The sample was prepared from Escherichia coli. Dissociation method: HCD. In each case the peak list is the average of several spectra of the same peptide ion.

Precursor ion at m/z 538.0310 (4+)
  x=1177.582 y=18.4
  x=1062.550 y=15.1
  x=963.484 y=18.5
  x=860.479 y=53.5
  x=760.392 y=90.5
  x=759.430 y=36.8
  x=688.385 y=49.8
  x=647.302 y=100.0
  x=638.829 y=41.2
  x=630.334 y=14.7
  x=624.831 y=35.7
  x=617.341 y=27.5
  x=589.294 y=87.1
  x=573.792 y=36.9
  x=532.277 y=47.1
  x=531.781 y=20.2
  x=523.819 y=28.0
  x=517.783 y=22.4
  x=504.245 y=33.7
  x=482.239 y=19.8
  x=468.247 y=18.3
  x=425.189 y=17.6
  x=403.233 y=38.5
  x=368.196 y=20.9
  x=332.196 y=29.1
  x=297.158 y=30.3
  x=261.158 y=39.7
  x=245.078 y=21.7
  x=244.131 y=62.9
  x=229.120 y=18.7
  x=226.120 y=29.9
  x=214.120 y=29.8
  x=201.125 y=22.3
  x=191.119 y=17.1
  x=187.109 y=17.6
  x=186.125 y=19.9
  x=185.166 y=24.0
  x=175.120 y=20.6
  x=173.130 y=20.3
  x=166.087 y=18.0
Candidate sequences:
1) KDEEGKYLVDVILDEAANK	99%
Chemical formula: C94H153N23O34
Matched intensity: 56%
Bonds covered: 11 of 18
Residues the ladder does not order: K1-D2, E3-L8, N18-K19
Annotated peaks: internal GK 186.125 | internal LD-CO 201.125 | b2-H2O 226.120 | internal LD 229.120 | b2 244.131 | internal DE 245.078 | y2 261.158 | y3 332.196 | y4 403.233 | b9++ 531.781 | y5 532.277 | b10++ 589.294 | b17+++ 630.334 | b11++ 638.829 | y6 647.302 | y7 760.392 | b8 963.484 | b9 1062.550 | b10 1177.582